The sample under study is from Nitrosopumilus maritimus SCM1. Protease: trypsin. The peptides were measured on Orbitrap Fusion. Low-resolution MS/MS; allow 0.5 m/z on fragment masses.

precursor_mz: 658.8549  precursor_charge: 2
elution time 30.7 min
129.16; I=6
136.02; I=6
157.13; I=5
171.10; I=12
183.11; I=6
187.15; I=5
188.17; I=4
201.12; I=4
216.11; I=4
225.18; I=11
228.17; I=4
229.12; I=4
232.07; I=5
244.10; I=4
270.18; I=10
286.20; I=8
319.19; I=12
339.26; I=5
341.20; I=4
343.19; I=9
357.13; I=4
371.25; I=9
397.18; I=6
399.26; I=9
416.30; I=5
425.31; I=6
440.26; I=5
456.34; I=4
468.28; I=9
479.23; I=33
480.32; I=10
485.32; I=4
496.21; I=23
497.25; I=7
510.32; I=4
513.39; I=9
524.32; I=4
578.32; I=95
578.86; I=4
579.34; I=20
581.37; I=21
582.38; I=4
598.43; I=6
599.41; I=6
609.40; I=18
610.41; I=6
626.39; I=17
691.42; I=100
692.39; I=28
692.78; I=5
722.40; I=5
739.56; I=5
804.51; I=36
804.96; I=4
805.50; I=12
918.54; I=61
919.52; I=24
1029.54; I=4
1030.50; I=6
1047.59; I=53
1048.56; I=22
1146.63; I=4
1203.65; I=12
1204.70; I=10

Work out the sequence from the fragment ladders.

Precursor at m/z 658.8549 and 2+, hence neutral mass 1315.695 Da.

We read the y series from the C-terminus, starting from water plus a proton (19.018):
y2 232.07: +213.05 = a gap that fits G + R, or N + V (order open)
y3 319.19: +87.12 = S
y4 479.23: +160.04 = C(+57.02)
y5 578.32: +99.09 = V
y6 691.42: +113.10 = L/I
y7 804.51: +113.09 = L/I
y8 918.54: +114.03 = N
y9 1047.59: +129.05 = E
y10 1146.63: +99.04 = V
y11 1203.65: +57.02 = G
From the final y ion to the full peptide (MH+): 113.05 = L/I

The b ions, taken from the N-terminus, build up from a proton (1.007):
b2 171.10: +170.09 = a gap that fits A + V, or G + L/I (order open)
b3 270.18: +99.08 = V
b4 399.26: +129.08 = E
b5 513.39: +114.13 = N
b6 626.39: +113.00 = L/I
b7 739.56: +113.17 = L/I

Reading, N- to C-terminus: LGVENLLVC(cam)S[213.05] (unresolved stretches are given as masses). I and L are not distinguished.

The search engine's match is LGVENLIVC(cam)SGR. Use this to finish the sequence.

GR accounts for the 213.05 gap (calc. 213.123).
Peptide mass: 1315.692 Da (calculated).

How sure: 99%
Fragment ions:
691.42  y6
578.32  y5
918.54  y8
1047.59  y9
804.51  y7
479.23  y4
692.39  y6 iso1
919.52  y8 iso1
496.21  b5-NH3
1048.56  y9 iso1
609.40  b6-NH3
626.39  b6
171.10  b2
1203.65  y11
319.19  y3
1204.70  y11 iso1
270.18  b3
480.32  y4 iso1
513.39  b5
399.26  b4
371.25  a4
497.25  b5-NH3 iso1
1030.50  y9-NH3
598.43  a6
610.41  b6-NH3 iso1
722.40  b7-NH3
157.13  y1-H2O
232.07  y2
739.56  b7
1146.63  y10
524.32  y9++
1029.54  y9-H2O
485.32  a5